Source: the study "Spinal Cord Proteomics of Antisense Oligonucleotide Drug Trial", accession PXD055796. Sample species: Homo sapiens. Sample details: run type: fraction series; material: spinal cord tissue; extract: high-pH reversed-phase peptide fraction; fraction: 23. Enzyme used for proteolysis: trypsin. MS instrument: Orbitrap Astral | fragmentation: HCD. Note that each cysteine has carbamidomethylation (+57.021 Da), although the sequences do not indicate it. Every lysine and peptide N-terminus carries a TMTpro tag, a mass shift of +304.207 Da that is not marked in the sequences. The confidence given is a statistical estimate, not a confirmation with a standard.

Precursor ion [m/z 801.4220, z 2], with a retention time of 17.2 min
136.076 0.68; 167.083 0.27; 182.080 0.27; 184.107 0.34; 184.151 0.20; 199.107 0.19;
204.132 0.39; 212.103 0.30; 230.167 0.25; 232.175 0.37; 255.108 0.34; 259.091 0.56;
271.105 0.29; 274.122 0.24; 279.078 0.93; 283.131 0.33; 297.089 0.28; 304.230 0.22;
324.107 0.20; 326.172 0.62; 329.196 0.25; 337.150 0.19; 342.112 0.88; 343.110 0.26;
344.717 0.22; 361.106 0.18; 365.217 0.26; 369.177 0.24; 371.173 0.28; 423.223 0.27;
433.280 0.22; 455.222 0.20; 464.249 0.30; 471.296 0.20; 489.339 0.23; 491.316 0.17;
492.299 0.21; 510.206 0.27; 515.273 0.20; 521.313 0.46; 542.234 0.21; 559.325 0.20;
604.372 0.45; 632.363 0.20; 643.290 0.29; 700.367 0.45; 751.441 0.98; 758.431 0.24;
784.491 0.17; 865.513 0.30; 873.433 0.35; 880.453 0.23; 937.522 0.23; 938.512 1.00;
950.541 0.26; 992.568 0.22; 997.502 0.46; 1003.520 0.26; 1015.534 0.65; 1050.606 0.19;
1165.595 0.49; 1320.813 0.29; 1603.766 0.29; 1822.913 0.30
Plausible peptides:
1. WLFGELPLCY [99%]
Error: +0.6 ppm | Protein: TBC1 domain family member 24 (TBC1D24, Q9ULP9) | Position in protein: 215-224 | Residues whose order the peaks leave open: W1-L2, G4-E5, P7-L8
Annotated peaks: 751.441 (b3+), 342.112 (y2+), 136.076 (imm. Y), 604.372 (b2+), 182.080 (y1+), 937.522 (b5+), 1050.606 (b6+)